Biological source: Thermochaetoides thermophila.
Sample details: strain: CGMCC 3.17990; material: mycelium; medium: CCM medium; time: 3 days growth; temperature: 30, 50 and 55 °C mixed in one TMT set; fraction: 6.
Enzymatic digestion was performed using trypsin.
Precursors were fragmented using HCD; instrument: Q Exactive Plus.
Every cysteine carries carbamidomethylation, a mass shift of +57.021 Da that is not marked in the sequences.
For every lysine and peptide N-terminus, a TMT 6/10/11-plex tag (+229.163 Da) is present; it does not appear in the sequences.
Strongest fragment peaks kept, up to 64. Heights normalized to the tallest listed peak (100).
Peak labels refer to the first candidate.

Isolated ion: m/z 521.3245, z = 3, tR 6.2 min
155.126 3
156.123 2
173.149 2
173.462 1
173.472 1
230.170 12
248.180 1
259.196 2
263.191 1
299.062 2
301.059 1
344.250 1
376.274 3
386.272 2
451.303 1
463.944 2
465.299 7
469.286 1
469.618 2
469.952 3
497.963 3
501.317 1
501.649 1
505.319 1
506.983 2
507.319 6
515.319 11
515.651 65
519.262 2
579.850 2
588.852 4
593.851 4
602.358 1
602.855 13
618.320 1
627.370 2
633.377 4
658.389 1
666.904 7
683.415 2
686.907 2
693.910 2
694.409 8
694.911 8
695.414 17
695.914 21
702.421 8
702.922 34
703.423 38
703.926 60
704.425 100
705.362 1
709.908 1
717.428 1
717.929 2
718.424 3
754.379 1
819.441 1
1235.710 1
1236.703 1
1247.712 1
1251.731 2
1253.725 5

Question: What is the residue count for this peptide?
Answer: 7 residues.

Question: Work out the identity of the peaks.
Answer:
y(1) +K	376.274
y(2) +E	505.319
y(3) +Q	633.377
y(5) +GE	819.441
y(6)^2+ +K	588.852
b(1) +R	386.272
b(4)^2+ +KGE	465.299
b(6)^2+ +QE	593.851
y(6)-H2O^2+	579.850
precursor-H2O^3+	515.319
precursor-NH3^3+	515.651
intact tag	230.170

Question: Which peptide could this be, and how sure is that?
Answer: RKGEQEK (99%)

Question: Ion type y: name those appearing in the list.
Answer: y1, y2, y3, y5 and y6.

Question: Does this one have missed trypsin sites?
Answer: The count is 2, after R1 and K2.

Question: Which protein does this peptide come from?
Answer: Band 7 domain-containing protein (CTHT_0019930, G0S372, Chaetomium thermophilum), residues 237 to 243.

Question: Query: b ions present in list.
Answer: b1, b4 and b6.